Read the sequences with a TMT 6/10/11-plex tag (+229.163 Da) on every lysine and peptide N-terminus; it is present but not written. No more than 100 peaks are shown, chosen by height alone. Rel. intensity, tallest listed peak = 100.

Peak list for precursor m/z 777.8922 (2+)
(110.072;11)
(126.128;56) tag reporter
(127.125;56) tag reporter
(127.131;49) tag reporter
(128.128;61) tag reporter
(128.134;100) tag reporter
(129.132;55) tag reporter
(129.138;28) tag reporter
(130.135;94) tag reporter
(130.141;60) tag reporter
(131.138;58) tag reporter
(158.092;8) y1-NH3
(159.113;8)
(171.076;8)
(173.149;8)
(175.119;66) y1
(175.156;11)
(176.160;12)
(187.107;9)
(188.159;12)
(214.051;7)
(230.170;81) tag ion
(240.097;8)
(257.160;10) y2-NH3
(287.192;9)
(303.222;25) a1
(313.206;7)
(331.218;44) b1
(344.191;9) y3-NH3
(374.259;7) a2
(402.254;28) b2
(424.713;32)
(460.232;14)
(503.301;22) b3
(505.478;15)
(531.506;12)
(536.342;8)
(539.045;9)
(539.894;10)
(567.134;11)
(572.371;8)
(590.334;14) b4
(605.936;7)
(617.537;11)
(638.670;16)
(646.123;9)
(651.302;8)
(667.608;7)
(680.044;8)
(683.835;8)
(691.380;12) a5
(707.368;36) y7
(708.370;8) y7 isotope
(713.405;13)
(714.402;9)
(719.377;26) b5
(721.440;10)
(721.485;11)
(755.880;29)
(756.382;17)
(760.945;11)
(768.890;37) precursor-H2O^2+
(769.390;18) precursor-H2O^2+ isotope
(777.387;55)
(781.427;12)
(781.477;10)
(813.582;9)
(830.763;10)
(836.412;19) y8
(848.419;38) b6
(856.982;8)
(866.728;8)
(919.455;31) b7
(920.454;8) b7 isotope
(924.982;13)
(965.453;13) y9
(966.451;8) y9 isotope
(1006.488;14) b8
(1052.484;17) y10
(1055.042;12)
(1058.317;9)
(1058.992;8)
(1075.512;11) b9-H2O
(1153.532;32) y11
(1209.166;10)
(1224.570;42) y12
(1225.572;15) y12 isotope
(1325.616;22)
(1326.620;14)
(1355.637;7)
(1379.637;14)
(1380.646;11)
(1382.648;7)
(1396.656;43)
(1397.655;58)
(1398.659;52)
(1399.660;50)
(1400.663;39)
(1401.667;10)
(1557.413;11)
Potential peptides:
  TATSEEASSTSVR, probability 0.99
Calculated mass: 1553.7736 Da; Precursor mass error: -2.4 ppm; Share of listed intensity explained: 59%; Bonds covered: 9 of 12; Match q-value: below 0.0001; Neutral mass: 1553.770 Da; Stretches of unproven order: S9-V12

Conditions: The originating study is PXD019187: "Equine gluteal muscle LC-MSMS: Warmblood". The material is from Equus caballus. Sample conditions: strain: Warmblood; material: gluteus medius muscle; mixed groups: myofibrillar myopathy and control horses in one TMT10 set; extract: RIPA buffer protein extract, tryptic peptides. Enzyme: trypsin. Recorded on Q Exactive HF.